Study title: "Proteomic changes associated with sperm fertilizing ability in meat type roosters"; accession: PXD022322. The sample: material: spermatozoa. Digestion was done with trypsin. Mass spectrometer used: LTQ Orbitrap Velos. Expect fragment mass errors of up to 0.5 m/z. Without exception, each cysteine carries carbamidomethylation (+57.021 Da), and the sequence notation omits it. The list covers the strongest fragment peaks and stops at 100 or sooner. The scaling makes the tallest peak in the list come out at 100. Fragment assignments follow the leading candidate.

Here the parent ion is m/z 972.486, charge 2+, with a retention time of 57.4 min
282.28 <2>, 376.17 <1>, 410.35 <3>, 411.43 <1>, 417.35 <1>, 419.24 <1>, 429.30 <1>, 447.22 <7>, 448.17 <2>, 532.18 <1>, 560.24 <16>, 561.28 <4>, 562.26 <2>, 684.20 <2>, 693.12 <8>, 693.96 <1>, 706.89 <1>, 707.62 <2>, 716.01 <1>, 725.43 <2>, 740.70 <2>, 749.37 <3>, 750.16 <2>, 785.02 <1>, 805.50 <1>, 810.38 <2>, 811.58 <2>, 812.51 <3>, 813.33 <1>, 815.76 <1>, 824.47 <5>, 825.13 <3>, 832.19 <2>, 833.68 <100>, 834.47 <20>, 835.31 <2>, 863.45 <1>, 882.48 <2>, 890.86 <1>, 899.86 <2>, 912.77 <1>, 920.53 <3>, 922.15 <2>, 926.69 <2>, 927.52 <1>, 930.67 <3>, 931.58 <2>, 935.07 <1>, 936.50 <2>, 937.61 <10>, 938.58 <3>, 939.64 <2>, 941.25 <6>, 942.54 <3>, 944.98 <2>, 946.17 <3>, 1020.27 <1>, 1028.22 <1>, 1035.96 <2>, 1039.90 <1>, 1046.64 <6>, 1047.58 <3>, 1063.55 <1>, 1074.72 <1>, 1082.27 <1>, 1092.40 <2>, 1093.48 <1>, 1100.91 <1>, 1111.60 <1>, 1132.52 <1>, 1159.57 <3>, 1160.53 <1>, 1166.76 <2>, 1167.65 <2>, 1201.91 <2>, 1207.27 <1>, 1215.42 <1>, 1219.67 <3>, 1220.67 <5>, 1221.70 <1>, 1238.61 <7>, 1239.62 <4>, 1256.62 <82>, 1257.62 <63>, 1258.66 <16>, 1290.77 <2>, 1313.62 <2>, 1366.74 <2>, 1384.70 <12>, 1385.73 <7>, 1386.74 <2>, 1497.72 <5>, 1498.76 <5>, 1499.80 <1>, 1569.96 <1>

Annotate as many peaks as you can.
[(812.51, "y8"), (1159.57, "y11 +LSF"), (1256.62, "y12 +P"), (1384.70, "y13 +K"), (693.12, "y13++"), (833.68, "y16++ +PAL"), (560.24, "b5"), (1219.67, "b11"), (942.54, "y9-NH3"), (1238.61, "y12-H2O"), (824.47, "y16-H2O++"), (561.28, "b5 M+1"), (813.33, "y8 M+1"), (1160.53, "y11 M+1"), (1257.62, "y12 M+1"), (1385.73, "y13 M+1")]

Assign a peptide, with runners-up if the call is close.
YDPALKPLSFSYDAGTAK (0.99)

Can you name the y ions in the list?
y8, y11, y12, y13 and y16.